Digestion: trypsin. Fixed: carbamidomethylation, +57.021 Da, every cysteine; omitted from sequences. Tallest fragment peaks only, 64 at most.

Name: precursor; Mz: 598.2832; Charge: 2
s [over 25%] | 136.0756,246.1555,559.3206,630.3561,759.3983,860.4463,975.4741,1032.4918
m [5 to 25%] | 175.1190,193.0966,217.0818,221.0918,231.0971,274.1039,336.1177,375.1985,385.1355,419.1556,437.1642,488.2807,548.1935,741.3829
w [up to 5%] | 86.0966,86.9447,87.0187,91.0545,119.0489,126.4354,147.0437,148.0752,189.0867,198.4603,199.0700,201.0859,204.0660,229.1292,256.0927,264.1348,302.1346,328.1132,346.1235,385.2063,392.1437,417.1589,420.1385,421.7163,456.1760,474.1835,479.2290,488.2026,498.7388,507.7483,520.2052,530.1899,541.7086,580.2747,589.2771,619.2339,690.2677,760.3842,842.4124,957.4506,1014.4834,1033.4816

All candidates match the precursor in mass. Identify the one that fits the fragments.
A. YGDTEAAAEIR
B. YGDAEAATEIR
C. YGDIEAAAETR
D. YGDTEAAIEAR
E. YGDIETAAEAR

Candidate D. Match counts for b and y ions: 11 for A, 6 for B, 6 for C, 13 for D and 8 for E.

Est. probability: 99%
Peaks accounted for: 86.0966 = imm. L/I, 136.0756 = imm. Y, 175.1190 = y1, 189.0867 = internal DT-CO, 193.0966 = a2, 199.0700 = internal DT-H2O, 201.0859 = internal EA, 217.0818 = internal DT, 221.0918 = b2, 229.1292 = y2-NH3, 231.0971 = internal TE, 246.1555 = y2, 256.0927 = internal GDT-H2O, 274.1039 = internal GDT, 302.1346 = internal TEA, 328.1132 = internal DTE-H2O, 336.1177 = b3, 346.1235 = internal DTE, 375.1985 = y3, 385.2063 = internal EAAI, 417.1589 = internal DTEA, 419.1556 = b4-H2O, 437.1642 = b4, 488.2807 = y4, 507.7483 = y10-H2O^2, 548.1935 = b5-H2O, 559.3206 = y5, 589.2771 = parent-H2O^2, 619.2339 = b6-H2O, 630.3561 = y6, 690.2677 = b7-H2O, 741.3829 = y7-H2O, 759.3983 = y7, 860.4463 = y8, 975.4741 = y9, 1014.4834 = y10-H2O, 1032.4918 = y10